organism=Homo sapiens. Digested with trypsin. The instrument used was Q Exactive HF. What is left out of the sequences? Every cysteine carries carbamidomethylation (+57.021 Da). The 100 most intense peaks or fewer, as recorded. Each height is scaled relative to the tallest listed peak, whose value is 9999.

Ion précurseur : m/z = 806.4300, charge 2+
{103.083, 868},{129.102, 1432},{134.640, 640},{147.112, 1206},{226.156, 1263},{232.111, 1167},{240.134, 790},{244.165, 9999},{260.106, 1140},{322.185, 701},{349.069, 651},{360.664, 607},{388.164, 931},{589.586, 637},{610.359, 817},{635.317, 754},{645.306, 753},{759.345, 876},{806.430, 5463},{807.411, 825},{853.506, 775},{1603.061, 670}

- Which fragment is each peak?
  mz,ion
147.112,y1+ +K
244.165,y2+ +P
853.506,y8+
260.106,b2+ +CV
388.164,b3+ +Q
645.306,b5+ +KE
759.345,b6+ +N
635.317,b11++
129.102,y1-H2O+
226.156,y2-H2O+
232.111,a2+
806.430,p++
610.359,int. PLTQAV

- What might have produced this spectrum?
  CVQKENPLTQAVPK
Reliability: 99%
Alternative assignments: n/a

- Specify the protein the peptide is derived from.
  Complement component C7 (C7, P10643), residues 688 to 701.

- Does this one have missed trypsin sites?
  1: after K4.

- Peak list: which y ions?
  y1, y2 and y8.

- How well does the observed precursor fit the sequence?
  The mass error is +0.3 ppm, as the calculated m/z is 806.4298.